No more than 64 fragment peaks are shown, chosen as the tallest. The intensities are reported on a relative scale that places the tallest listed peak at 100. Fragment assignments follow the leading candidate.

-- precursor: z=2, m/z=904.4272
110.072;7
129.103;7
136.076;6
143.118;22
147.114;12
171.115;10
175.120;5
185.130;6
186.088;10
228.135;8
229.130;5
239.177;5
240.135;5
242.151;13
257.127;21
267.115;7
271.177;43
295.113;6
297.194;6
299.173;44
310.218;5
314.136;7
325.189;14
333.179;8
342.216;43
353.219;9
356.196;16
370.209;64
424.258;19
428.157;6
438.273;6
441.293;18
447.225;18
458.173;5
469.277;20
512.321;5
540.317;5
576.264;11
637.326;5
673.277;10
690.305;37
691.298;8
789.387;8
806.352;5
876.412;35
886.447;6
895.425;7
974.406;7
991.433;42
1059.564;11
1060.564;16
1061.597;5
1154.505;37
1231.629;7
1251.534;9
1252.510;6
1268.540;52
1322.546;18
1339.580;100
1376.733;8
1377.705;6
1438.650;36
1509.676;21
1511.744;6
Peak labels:
y1 147.114
y3 333.179
y4 447.225
y5 576.264
y6 690.305
y7 789.387
y8 876.412
y9 991.433
y10 1154.505
y11 1268.540
y12 1339.580
y13 1438.650
y14 1509.676
b3 186.088
b4 299.173
b5 370.209
b6 469.277
b7 540.317
y1-H2O 129.103
y6-NH3 673.277
y9-NH3 974.406
y11-NH3 1251.534
y12-NH3 1322.546
b8-NH3 637.326
a4 271.177
a5 342.216
a7 512.321
precursor-H2O²⁺ 895.425
int. GI-CO 143.118
int. GI 171.115
int. IA 185.130
int. GGI 228.135
int. GIA 242.151
int. AVAN 356.196
Y immonium 136.076
Best match: AGGIAVANYDSVNENGEK
Certainty: 0.99
Monoisotopic mass: 1806.8384 Da; Mass error: +0.8 ppm; Matched intensity: 77%; Backbone bonds with an ion: 14 of 17; Species: Saccharomyces cerevisiae; Residues the ladder does not order: A1-G3, G16-E17

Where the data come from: The sample was sourced from Saccharomyces cerevisiae. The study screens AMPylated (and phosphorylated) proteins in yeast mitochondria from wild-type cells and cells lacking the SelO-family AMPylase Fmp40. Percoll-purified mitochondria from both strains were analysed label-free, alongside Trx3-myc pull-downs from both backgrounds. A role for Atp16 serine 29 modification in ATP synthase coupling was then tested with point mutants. Experimental condition: material: mitochondria; method: Orbitrap Exploris 480, DDA positive mode. The sample was digested using trypsin.